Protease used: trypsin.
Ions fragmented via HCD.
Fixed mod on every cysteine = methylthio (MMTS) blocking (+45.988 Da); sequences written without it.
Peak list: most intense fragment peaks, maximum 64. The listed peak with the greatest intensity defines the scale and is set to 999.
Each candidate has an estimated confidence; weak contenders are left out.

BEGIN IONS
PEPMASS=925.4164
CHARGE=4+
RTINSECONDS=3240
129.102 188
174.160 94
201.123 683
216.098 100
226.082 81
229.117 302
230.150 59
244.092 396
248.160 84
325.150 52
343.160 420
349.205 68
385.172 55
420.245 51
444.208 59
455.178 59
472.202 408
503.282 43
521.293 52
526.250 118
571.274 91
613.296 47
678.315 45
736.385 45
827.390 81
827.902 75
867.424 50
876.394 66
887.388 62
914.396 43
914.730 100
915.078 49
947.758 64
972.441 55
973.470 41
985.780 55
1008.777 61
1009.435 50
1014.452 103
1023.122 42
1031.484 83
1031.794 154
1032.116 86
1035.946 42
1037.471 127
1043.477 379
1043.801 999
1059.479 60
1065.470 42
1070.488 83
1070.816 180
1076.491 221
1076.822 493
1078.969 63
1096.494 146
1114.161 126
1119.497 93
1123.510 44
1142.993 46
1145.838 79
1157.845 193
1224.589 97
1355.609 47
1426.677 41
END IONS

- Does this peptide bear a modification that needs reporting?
  No, nothing to report.

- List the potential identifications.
  DLNEVSSNVDRGQQSGEDDLNAMKNDMSQTATTK
Match confidence: firm
Other possibilities: n/a

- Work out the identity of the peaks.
  a2 201.123 | y30(3+) iso1 1076.822 | b3 343.160 | b4 472.202 | int. NE 244.092 | y29(3+) 1043.477 | b2 229.117 | y30(3+) 1076.491 | y1-H2O 129.102 | y10 1096.494 | y28(3+) 1014.452 | int. QS 216.098 | y25(3+) iso1 914.730 | y11 1224.589 | y31(3+) 1119.497 | b5 571.274 | y2 248.160 | y15(2+) 827.390 | int. NE-H2O 226.082 | y3 349.205 | y16-NH3(2+) 876.394 | y20(2+) 1078.969 | b4-NH3 455.178 | a4 444.208 | y2-H2O 230.150 | y5 521.293 | b3-H2O 325.150 | y4 420.245 | y8 867.424 | y12 1355.609 | y21(2+) 1142.993 | y7 736.385 | y12(2+) 678.315 | y25(3+) 914.396 | y5-H2O 503.282 | y13 1426.677